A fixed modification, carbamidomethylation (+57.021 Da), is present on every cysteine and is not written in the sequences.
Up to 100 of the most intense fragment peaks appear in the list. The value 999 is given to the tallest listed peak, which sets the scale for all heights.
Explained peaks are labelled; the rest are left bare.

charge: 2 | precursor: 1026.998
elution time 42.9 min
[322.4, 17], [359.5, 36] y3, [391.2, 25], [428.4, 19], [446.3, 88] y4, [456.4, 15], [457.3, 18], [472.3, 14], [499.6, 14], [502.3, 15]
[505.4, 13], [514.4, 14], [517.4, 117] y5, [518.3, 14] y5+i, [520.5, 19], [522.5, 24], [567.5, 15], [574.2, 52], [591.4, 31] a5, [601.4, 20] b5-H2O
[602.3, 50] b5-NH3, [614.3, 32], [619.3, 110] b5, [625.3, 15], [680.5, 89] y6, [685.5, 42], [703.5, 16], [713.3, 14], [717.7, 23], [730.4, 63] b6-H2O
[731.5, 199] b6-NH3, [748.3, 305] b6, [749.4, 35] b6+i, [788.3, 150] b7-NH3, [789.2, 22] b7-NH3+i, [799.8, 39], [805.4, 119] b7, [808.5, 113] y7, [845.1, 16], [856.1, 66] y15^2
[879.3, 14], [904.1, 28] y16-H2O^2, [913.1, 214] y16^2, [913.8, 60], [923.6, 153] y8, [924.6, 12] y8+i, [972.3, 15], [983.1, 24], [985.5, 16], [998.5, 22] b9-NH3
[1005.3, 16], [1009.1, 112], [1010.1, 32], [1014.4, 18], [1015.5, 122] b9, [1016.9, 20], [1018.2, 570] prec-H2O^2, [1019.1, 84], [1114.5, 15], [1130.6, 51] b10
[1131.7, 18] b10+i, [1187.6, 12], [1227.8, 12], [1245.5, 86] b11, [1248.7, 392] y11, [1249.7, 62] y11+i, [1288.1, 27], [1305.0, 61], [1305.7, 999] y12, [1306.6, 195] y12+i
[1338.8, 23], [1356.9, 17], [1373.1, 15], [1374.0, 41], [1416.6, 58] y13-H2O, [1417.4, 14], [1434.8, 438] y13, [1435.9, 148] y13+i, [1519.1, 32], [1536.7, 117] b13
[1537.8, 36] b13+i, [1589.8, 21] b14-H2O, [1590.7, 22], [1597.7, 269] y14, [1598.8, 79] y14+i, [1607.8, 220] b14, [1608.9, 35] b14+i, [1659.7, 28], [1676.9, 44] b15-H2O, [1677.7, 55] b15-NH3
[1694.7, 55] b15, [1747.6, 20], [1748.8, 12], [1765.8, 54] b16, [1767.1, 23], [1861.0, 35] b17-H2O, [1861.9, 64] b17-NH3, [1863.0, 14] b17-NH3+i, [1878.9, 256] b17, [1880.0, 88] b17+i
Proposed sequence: VENLYEGPLDDQYASAIR
Est. probability: 99%
Formula: C90H137N23O32 | Calculated monoisotopic mass: 2051.9800 Da | Explained intensity: 84% | Bond coverage: 15 of 17 | Order not shown by the fragments: V1-E2, P8-L9

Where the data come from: Sample details: organism: Glycine max. Enzyme used for proteolysis: trypsin. Analysis was carried out on LTQ Orbitrap. Fragments were measured at unit resolution, so match them within 0.5 m/z.